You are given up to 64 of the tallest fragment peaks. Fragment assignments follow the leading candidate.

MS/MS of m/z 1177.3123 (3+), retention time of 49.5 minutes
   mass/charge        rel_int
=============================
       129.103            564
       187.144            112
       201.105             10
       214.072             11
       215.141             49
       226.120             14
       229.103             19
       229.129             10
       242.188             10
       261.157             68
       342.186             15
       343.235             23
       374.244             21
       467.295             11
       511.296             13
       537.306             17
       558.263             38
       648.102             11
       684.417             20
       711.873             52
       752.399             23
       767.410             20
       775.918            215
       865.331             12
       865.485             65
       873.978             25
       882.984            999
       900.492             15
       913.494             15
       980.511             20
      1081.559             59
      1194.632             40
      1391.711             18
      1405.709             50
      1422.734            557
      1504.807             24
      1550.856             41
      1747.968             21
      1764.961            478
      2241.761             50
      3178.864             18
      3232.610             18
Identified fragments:
mz,ion
261.157,y2 +NK
374.244,y3 +L
537.306,y4 +Y
752.399,y6 +NT
865.485,y7 +L
980.511,y8 +D
1081.559,y9 +T
1194.632,y10 +L
1422.734,y12 +PM
711.873,y12++
1550.856,y13 +K
775.918,y13++
1764.961,y15 +TI
882.984,y15++
129.103,y1-H2O
1405.709,y12-NH3
767.410,y13-NH3++
1747.968,y15-NH3
873.978,y15-H2O++
187.144,int TI-CO
201.105,int PM-CO
215.141,int TI
229.103,int PM
242.188,int LK
342.186,int PML
343.235,int LKT
558.263,int PMLTD
Candidate: DAHRSIEKFGIRLLKTIKPMLTDLNTYLNK isolated at M+1 (prob. 0.90)
Explained intensity: 93%
Backbone bonds with an ion: 11 of 29

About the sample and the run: The sample material stems from Homo sapiens. The technique used to fragment the peptides was HCD.